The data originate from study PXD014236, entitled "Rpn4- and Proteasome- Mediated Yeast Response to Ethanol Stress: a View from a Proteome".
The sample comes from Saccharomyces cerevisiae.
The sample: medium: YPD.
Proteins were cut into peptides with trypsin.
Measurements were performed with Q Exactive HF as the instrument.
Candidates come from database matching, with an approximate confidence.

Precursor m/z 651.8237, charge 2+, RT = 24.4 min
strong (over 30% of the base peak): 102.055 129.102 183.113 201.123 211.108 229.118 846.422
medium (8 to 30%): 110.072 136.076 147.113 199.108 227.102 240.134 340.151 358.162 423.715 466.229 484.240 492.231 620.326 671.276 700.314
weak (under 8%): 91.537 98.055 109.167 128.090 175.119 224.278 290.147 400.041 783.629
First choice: EVEVPEKESEK
Conf.: confident
Not ruled out: n/a
Modifications: none; Mass error: -1.7 ppm; Bonds covered: 6 of 10; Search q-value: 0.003; Precursor neutral mass: 1301.633 Da; Residues the ladder does not order: E1-V2, P5-E6, E8-E10
Annotated peaks: 102.055 -> a1 | 129.102 -> y1-H2O | 147.113 -> y1 | 199.108 -> PE-CO internal | 201.123 -> a2 | 211.108 -> b2-H2O | 227.102 -> PE internal | 229.118 -> b2 | 340.151 -> b3-H2O | 358.162 -> b3 | 423.715 -> y7++ | 484.240 -> PEKE internal | 492.231 -> y4 | 620.326 -> y5 | 700.314 -> PEKESE internal | 846.422 -> y7